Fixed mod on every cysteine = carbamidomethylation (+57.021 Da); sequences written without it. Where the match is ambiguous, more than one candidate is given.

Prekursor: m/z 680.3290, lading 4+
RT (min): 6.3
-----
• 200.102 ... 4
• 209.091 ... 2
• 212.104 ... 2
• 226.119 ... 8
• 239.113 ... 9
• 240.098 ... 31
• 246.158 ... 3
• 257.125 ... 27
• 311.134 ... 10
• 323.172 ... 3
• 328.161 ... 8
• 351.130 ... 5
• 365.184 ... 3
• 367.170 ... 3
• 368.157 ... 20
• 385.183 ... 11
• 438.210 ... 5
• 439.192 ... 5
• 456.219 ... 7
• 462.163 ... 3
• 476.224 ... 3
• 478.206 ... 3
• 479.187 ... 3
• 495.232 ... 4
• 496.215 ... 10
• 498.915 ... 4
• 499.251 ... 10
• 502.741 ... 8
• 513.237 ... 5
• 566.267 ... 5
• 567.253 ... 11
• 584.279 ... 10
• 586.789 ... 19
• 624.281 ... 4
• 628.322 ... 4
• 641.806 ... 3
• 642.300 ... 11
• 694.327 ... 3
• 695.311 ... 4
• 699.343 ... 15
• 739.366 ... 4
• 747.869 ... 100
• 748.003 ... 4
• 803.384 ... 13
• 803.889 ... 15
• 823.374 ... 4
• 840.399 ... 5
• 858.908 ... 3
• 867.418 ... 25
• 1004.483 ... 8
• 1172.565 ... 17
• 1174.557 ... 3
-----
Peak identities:
y2: 246.158
y9: 867.418
y10: 1004.483
y10++: 502.741
y12: 1172.565
y12++: 586.789
y14++: 699.343
y15++: 747.869
y15+++: 498.915
b2: 200.102
b3: 328.161
b4: 456.219
b5: 584.279
b7: 840.399
y13-NH3++: 642.300
y16-NH3++: 803.384
b3-NH3: 311.134
b4-H2O: 438.210
b4-NH3: 439.192
b5-H2O: 566.267
b5-NH3: 567.253
b6-H2O: 694.327
b6-NH3: 695.311
b7-NH3: 823.374
internal QP: 226.119
internal QQ: 257.125
internal QPP: 323.172
internal QQQ: 385.183
internal PPQPAH: 628.322
y16-NH3++ iso1: 803.889
Potential peptides: {"QAQQQQQQQQPPQPAHGGGGQQHAR": "probable"}
Modified residues: none
Elemental formula: C110H172N44O38
Error: -0.4 ppm
Bonds covered: 11 of 24
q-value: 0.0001
Source protein: Transcription termination factor Rho (rho, Q1D9H4)
Protein positions: 162-186
Observed mass: 2717.287 Da
Order taken from the database: Q1-A2, P12-Q13, P14-A15, G17-H23, A24-R25

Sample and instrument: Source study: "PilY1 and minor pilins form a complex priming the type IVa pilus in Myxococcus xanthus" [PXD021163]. Organism(s): Myxococcus xanthus DK 1622. The sample: strain: DK1622 derivative. Protease: trypsin. Measurements were performed with Q Exactive as the instrument.